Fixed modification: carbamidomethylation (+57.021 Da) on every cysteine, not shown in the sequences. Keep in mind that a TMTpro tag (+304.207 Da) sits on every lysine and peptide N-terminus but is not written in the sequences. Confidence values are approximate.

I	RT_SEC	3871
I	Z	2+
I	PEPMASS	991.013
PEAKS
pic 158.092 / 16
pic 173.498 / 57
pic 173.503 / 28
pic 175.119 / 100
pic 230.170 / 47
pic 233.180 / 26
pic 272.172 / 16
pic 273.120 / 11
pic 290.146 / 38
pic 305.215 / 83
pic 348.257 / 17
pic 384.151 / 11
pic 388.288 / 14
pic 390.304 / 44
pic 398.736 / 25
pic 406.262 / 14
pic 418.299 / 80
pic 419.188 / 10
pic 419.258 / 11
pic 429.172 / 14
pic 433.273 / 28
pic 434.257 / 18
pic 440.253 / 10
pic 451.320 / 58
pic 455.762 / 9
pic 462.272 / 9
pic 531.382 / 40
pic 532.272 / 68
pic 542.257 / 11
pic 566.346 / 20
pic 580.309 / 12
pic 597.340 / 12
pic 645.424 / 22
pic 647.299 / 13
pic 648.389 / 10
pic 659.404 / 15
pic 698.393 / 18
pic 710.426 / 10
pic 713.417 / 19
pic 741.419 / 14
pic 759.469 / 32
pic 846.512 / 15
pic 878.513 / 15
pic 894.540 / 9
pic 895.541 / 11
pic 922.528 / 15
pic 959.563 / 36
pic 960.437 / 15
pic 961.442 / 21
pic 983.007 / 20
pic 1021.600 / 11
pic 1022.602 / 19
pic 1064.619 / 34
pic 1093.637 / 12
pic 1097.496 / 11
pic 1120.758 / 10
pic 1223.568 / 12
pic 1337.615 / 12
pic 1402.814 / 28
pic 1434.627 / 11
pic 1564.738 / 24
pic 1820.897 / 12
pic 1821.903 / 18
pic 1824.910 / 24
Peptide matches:
1) LLNNYVAQNDIEDR 0.90
PTMs: only the fixed ones | Molecular formula: C79[13C]7H138N22[15N]2O29 | Calculated mass: 1980.0237 Da | Backbone bonds with an ion: 11 of 13 | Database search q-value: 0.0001 | Species: Rattus norvegicus | Measured neutral mass: 1980.011 Da | Order not fixed by the main ion series: A7-N9
Fragment matches:
175.119,y1
305.215,tag ion
418.299,b1
532.272,y4
390.304,a1
531.382,b2
290.146,y2
759.469,b4
645.424,b3
158.092,y1-NH3
960.437,y8
922.528,b5
429.172,internal AQND
647.299,y5
273.120,y2-NH3
1021.600,b6
419.188,y3
894.540,a5

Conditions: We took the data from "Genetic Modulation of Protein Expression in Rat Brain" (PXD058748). Origin (species): Rattus norvegicus. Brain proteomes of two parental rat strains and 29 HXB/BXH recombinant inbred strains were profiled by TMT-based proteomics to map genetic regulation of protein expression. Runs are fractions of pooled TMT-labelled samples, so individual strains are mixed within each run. The protease used was trypsin. Run on Orbitrap Fusion, fragmented with HCD.